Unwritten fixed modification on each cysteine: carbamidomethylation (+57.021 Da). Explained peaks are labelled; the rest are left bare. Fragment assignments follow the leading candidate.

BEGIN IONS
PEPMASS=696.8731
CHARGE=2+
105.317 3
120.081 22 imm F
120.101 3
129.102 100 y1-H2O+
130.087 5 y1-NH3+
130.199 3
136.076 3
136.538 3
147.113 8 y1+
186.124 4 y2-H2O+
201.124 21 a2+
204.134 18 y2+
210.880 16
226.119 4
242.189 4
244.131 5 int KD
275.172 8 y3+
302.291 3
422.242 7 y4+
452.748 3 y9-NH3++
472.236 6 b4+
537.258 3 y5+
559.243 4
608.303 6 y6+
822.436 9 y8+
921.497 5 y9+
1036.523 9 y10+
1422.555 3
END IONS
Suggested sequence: DLKDVTLADFAGK (prob. 0.98)
Molecular formula: C62H101N15O21; Precursor error: +1.4 ppm; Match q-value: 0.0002; From protein: Thiol peroxidase (tpx, Q0K6X1); Position in protein: 33-45; Neutral mass: 1391.732 Da; Residues whose order the peaks leave open: D1-K3, T6-L7

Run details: Species of origin: Cupriavidus necator H16. Experimental condition: strain: Re2058/pCB113 (derived from H16); material: promoter pull-down eluate from crude protein extract; medium: mineral salts medium with canola oil and urea; treatment: promoter DNA pull-down. The digestion used trypsin. Spectra were acquired on Q Exactive HF. Processing: isotope clusters collapsed and converted to charge 1; other peaks left as measured.